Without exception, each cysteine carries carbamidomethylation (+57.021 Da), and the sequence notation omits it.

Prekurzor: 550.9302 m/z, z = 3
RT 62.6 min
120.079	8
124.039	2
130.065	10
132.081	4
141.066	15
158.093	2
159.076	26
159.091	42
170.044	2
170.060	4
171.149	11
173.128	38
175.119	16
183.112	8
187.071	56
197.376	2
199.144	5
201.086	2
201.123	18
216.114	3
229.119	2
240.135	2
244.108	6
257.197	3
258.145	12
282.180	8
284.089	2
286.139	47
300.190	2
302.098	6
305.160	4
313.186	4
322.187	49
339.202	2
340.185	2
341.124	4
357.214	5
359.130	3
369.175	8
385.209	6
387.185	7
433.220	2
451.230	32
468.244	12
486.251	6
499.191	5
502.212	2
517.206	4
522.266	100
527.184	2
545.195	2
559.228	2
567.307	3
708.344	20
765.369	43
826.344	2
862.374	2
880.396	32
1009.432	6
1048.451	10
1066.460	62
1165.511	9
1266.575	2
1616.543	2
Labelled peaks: 175.12 [y1 +R]; 322.19 [y2 +F]; 451.23 [y3 +E]; 522.27 [y4 +A]; 708.34 [y5 +W]; 765.37 [y6 +G]; 880.40 [y7 +D]; 1009.43 [y8 +E]; 1066.46 [y9 +G]; 1266.58 [y11 +TV]; 187.07 [b2 +GE]; 286.14 [b3 +V]; 385.21 [b4 +V]; 486.25 [b5 +T]; 158.09 [y1-NH3]; 305.16 [y2-NH3]; 433.22 [y3-H2O]; 862.37 [y7-H2O]; 1048.45 [y9-H2O]; 468.24 [b5-H2O]; 567.31 [b6-H2O]; 159.08 [a2]; 258.15 [a3]; 357.21 [a4]; 171.15 [int(VV-CO)]; 173.13 [int(VT-CO)]; 183.11 [int(VT-H2O)]; 199.14 [int(VV)]; 201.09 [int(AE)]; 201.12 [int(VT)]; 216.11 [int(GW-CO)]; 229.12 [int(EV)]; 244.11 [int(GW)]; 282.18 [int(VVT-H2O)]; 284.09 [int(GED-H2O)]; 300.19 [int(VVT)]; 302.10 [int(GED)]; 387.19 [int(TVGE)]; 120.08 [imm F]; 159.09 [imm W]
Peptide call: GEVVTVGEDGWAEFR (firm, 99%)
Elemental formula: C73H107N19O25; Calculated monoisotopic mass: 1649.7686 Da; Precursor mass error: +0.1 ppm; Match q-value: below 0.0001; From protein: Glycosyl hydrolase family 13 catalytic domain-containing protein (SMACR_08188, A0A8S8ZMW5); Protein positions: 496-510; Organism: Sordaria macrospora; Measured neutral mass: 1649.769 Da

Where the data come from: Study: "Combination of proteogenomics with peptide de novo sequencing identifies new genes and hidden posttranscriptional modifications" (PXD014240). Source species: Sordaria macrospora. Conditions of this sample: strain: R19027 (wild type); genotype: wild type; genome: PRJNA391581; material: mycelium; time: 7 days; medium: BMM liquid medium; method: trypsin digestion, pH 8. The protease used was trypsin.